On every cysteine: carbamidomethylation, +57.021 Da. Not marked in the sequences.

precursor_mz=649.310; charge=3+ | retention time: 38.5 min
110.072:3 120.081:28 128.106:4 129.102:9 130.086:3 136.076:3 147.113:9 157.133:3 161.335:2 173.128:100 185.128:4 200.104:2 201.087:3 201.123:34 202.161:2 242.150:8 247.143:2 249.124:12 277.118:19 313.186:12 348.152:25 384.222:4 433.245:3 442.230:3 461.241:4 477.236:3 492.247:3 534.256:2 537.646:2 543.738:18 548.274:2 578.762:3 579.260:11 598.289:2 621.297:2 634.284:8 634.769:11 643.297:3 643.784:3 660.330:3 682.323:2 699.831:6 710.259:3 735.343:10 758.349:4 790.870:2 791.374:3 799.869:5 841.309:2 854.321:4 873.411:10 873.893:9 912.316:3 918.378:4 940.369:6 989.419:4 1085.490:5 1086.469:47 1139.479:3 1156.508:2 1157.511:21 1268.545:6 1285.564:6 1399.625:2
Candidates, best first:
1) TVFEALQAPACHEN[Deamidated]MVK (95%)
Calculated monoisotopic mass: 1944.9074 Da
Cleavages seen: 13 of 16
Protein: AP-2 complex subunit alpha-1 (AP2A1, O95782)
Organism: Homo sapiens
Residues the ladder does not order: T1-V2, N14-V16
Assignments:
110.072,imm H
120.081,imm F
129.102,y1-18
130.086,y1-17
147.113,y1
157.133,int(AL-28)
173.128,a2
185.128,int(AL)
200.104,int(QA)
201.087,int(EA)
201.123,b2
242.150,int(LQ)
247.143,int(VF)
249.124,int(FE-28)
277.118,int(FE)
313.186,int(ALQ)
384.222,int(ALQA)
442.230,int(EALQ)
461.241,int(FEAL)
477.236,b4
492.247,y4
543.738,y9^2+
548.274,b5
579.260,y10^2+
621.297,y5
634.284,y11-18^2+
634.769,y11-17^2+
643.297,y11^2+
699.831,y12^2+
710.259,int(PACHEN[Deamidated])
735.343,y13^2+
758.349,y6
790.870,y14-18^2+
791.374,y14-18^2+ isotope
799.869,y14^2+
873.411,y15^2+
918.378,y7
989.419,y8
1086.469,y9
1139.479,y10-18
1157.511,y10
1268.545,y11-17
1285.564,y11

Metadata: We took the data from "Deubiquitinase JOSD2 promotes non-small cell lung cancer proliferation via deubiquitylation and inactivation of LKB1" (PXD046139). This sample is of Homo sapiens origin. Experimental condition: material: cell lysate affinity pull-down. Proteins were proteolysed with trypsin. The mass spectrometer used was Q Exactive Plus, with HCD as the fragmentation method.